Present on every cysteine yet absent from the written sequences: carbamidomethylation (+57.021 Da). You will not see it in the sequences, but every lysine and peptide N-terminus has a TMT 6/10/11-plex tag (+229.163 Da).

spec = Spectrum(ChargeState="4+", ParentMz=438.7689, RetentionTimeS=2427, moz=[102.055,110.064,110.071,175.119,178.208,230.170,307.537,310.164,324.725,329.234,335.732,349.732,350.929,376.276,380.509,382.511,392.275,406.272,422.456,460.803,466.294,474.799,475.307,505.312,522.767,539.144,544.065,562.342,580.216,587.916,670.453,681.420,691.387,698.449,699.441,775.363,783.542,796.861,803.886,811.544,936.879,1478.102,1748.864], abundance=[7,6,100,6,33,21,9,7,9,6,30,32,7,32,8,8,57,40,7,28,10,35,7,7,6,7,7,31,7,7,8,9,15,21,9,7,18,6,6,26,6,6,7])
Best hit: RLQAIHLEGEK (almost certain, 99%)
Modifications: only the fixed ones
Chemical formula: C72[13C]8H136N20[15N]2O21
Theoretical neutral mass: 1751.0459 Da
Share of listed intensity explained: 57%
Source protein: Myomesin 2 (Myom2, Q14BI5)
Protein positions: 485-495
Protein's organism: Mus musculus
Measured neutral mass: 1751.046 Da
Order not shown by the fragments: R1-A4
Peaks accounted for: 376.276 y1, 505.312 y2, 562.342 y3, 691.387 y4, 698.449 b4, 349.732 b4++, 811.544 b5, 406.272 b5++, 474.799 b6++, 681.420 b4-NH3, 466.294 b6-NH3++, 670.453 a4, 783.542 a5, 102.055 imm(E), 110.071 imm(H), 230.170 whole tag

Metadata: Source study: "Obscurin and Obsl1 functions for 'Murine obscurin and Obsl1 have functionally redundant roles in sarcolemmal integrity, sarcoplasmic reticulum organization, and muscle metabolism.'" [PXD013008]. Taxon: Mus musculus. The sample: run type: fraction series; material: tibialis anterior muscle. Protease used: trypsin. Run on LTQ Orbitrap Elite, fragmented with HCD.